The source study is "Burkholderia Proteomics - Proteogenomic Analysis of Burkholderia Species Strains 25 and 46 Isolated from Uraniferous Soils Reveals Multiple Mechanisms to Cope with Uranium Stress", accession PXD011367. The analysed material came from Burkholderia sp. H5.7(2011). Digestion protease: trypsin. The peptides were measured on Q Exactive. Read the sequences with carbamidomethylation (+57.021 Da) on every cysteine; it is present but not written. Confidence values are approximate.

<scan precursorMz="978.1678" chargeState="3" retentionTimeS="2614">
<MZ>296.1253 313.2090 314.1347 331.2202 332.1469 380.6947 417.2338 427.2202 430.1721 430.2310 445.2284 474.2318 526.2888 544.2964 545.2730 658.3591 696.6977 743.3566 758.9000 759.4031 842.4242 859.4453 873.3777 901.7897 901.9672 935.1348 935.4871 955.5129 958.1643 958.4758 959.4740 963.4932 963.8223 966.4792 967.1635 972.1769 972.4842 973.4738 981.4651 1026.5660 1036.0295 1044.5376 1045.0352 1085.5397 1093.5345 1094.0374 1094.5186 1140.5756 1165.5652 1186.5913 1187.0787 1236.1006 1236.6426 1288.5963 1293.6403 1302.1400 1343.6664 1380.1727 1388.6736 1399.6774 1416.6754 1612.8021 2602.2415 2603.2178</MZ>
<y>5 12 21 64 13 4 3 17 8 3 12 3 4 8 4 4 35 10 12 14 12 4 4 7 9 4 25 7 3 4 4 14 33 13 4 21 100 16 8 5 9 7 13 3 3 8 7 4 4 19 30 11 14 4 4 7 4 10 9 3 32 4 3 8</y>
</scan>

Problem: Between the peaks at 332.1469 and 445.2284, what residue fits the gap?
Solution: gap=113.0815; residue=leucine or isoleucine (L/I); residue mass=113.0841

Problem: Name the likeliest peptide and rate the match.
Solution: ETTIVWDRETGQPVYNAIVWQDRR (prob. 99%)

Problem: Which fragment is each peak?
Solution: 972.4842 (precursor-NH3+++) | 331.2202 (y2+) | 1416.6754 (b12+) | 972.1769 (precursor-H2O+++) | 314.1347 (b3-H2O+) | 1186.5913 (y19-NH3++) | 427.2202 (b4-H2O+) | 759.4031 (y12++ isotope) | 332.1469 (b3+) | 966.4792 (y16++) | 1045.0352 (y17++ isotope) | 758.9000 (y12++) | 313.2090 (y2-H2O+) | 842.4242 (y6-NH3+) | 445.2284 (b4+) | 1236.1006 (y20-NH3++) | 743.3566 (y5-NH3+) | 1036.0295 (y17-NH3++) | 1388.6736 (a12+) | 901.9672 (y15++) | 1094.0374 (y18-NH3++ isotope) | 544.2964 (b5+) | 430.1721 (internal-WQD) | 1044.5376 (y17++) | 955.5129 (y7-NH3+) | 1026.5660 (y8-NH3+) | 545.2730 (internal-PVYNA) | 1140.5756 (y9-NH3+) | 526.2888 (b5-H2O+) | 380.6947 (y5++) | 859.4453 (y6+) | 1288.5963 (b11+) | 658.3591 (internal-PVYNAI) | 1612.8021 (b14+) | 474.2318 (internal-PVYN) | 1093.5345 (y18-NH3++) | 2602.2415 (b22+) | 430.2310 (y6++) | 417.2338 (a4+)

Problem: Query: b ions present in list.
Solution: b3, b4, b5, b11, b12, b14 and b22.